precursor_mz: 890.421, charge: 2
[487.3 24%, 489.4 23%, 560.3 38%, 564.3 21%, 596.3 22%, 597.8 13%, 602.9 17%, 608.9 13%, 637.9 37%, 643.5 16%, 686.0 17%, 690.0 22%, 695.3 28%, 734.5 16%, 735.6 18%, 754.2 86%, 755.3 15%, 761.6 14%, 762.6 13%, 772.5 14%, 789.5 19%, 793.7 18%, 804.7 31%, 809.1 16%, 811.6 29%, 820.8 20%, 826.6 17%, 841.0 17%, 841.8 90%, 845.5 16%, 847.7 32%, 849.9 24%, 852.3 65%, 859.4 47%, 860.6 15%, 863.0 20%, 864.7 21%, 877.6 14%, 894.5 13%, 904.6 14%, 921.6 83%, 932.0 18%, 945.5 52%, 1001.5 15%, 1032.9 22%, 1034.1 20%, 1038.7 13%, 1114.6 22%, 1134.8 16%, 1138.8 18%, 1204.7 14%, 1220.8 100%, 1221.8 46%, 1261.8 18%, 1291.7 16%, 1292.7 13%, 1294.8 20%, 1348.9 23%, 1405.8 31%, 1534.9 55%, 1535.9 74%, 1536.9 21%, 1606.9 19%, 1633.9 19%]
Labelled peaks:
m/z 1220.8: b11
m/z 754.2: y14^2
m/z 921.6: b8
m/z 1534.9: b15
m/z 859.4: y9
m/z 1221.8: b11+i
m/z 560.3: y6
m/z 1405.8: b14
m/z 811.6: y15^2
m/z 487.3: b5
m/z 1348.9: b13
m/z 489.4: y5
m/z 1633.9: b16
m/z 1291.7: b12
m/z 643.5: b6
m/z 860.6: y9+i
m/z 1001.5: b9-NH3
m/z 904.6: b8-NH3
m/z 772.5: b7-H2O
m/z 1292.7: b12+i
Sequence: TGDNVRFMPSDAGGEVK - near certain, 99%
PTMs: none | Chemical formula: C74H118N22O27S | Calculated monoisotopic mass: 1778.8257 Da | Matched intensity: 40% | Source protein: Elongation factor 1-alpha (tef1a2, D4GWR0) | Location: 252-268 | Protein's organism: Haloferax volcanii | Order not shown by the fragments: T1-G2, N4-V5, F7-M8, P9-D11

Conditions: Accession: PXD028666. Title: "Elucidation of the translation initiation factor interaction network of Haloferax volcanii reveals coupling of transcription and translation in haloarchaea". The sample was taken from Haloferax volcanii. Conditions of this sample: material: cytoplasmic extract, nickel affinity eluate; extract: His6-tag co-affinity isolation, tryptic digest. Digestion: trypsin. Measured on LTQ Orbitrap Velos (CID). Fragment m/z values are accurate only to about 0.5.